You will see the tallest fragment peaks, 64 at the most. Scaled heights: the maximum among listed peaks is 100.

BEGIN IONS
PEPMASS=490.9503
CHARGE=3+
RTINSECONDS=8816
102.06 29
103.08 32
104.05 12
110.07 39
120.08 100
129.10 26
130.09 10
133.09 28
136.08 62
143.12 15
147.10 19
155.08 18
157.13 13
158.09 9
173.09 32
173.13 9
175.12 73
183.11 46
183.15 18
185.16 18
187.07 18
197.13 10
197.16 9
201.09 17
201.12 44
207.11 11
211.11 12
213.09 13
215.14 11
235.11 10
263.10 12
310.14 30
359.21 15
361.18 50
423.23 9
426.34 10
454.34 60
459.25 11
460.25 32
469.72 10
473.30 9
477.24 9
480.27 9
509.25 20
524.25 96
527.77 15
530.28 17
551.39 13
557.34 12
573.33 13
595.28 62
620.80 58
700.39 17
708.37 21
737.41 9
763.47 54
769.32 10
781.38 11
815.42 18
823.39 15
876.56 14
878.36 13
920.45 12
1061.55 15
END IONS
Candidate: KLVIPPDLAYGER (prob. 99%)
Modifications: none | Chemical formula: C68H111N17O19 | Theoretical neutral mass: 1469.8242 Da | Explained intensity: 41% | Measured neutral mass: 1469.829 Da
Fragment matches: 175.12 -> y1, 361.18 -> y3, 524.25 -> y4, 595.28 -> y5, 708.37 -> y6, 823.39 -> y7, 920.45 -> y8, 509.25 -> y9²⁺, 454.34 -> b4, 551.39 -> b5, 763.47 -> b7, 876.56 -> b8, 158.09 -> y1-NH3, 426.34 -> a4, 310.14 -> internal-PPD, 423.23 -> internal-IPPD, 102.06 -> immonium E, 136.08 -> immonium Y

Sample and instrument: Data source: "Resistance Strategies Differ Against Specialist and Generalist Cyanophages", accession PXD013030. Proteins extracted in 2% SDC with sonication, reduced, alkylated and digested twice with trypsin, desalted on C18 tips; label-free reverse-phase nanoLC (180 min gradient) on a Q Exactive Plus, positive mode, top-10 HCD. Conditions of this sample: organism: Synechococcus; treatment: cyanophage infection. The peptides result from digestion with trypsin. Fragmentation type: HCD.